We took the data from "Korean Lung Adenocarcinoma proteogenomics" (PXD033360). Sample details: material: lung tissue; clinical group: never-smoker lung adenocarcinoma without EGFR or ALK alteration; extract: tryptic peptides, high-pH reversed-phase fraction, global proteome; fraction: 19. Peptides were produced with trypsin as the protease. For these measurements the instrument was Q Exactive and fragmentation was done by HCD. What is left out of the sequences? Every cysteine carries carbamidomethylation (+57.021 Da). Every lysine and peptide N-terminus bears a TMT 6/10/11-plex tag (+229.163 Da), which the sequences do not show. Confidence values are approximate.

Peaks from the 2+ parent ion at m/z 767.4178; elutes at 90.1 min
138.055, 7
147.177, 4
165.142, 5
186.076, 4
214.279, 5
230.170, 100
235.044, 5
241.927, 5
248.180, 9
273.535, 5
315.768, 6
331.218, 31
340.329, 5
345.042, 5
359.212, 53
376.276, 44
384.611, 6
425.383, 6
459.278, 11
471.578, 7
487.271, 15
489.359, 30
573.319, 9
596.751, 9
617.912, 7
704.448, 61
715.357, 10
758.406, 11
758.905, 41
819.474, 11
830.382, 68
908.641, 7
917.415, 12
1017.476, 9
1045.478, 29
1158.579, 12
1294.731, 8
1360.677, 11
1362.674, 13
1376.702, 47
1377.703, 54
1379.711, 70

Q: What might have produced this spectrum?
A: {"EQNNDSQLK": "99%"}

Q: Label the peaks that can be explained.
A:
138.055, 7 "?"
147.177, 4 "?"
165.142, 5 "?"
186.076, 4 "?"
214.279, 5 "?"
230.170, 100 "intact tag"
235.044, 5 "?"
241.927, 5 "?"
248.180, 9 "?"
273.535, 5 "?"
315.768, 6 "?"
331.218, 31 "a1"
340.329, 5 "?"
345.042, 5 "?"
359.212, 53 "b1"
376.276, 44 "y1"
384.611, 6 "?"
425.383, 6 "?"
459.278, 11 "a2"
471.578, 7 "?"
487.271, 15 "b2"
489.359, 30 "y2"
573.319, 9 "a3"
596.751, 9 "?"
617.912, 7 "?"
704.448, 61 "y4"
715.357, 10 "b4"
758.406, 11 "p-H2O++"
758.905, 41 "p-NH3++"
819.474, 11 "y5"
830.382, 68 "b5"
908.641, 7 "?"
917.415, 12 "b6"
1017.476, 9 "a7"
1045.478, 29 "b7"
1158.579, 12 "?"
1294.731, 8 "?"
1360.677, 11 "?"
1362.674, 13 "?"
1376.702, 47 "?"
1377.703, 54 "?"
1379.711, 70 "?"

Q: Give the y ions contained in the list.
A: y1, y2, y4 and y5.

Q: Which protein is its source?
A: Structural maintenance of chromosomes protein 2 (SMC2, O95347), residues 901 to 909.